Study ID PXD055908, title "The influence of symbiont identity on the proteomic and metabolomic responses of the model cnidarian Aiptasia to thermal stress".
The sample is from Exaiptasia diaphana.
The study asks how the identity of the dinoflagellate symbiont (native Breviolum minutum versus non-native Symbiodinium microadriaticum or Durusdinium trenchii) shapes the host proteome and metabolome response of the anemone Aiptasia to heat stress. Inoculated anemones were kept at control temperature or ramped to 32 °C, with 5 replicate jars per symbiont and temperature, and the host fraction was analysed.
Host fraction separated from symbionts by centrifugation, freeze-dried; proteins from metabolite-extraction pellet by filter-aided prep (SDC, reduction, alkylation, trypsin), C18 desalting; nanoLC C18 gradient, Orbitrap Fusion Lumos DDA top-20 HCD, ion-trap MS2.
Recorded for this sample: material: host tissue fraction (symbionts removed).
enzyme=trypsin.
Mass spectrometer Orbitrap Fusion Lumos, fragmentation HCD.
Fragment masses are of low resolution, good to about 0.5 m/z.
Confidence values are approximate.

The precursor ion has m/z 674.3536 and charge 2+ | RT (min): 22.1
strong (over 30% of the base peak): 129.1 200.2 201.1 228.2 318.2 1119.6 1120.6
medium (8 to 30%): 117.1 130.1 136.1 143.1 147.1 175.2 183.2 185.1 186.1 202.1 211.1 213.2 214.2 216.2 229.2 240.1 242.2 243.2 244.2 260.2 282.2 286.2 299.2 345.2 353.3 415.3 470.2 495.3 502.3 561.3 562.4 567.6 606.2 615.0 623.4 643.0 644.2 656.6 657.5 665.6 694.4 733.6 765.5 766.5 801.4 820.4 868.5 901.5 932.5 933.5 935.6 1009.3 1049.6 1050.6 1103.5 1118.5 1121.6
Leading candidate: [Carbamidomethyl]-AVANGLAAQGQYK, 50%
Precursor neutral mass: 1346.693 Da
Peak assignments: 129.1 b1, 136.1 immonium Y, 147.1 y1, 200.2 a2, 228.2 b2, 299.2 b3, 470.2 b5, 495.3 y4, 623.4 y5, 665.6 precursor-H2O^2, 694.4 y6, 765.5 y7, 766.5 y7 isotope, 935.6 y9, 1049.6 y10, 1050.6 y10 isotope, 1120.6 y11, 1121.6 y11 isotope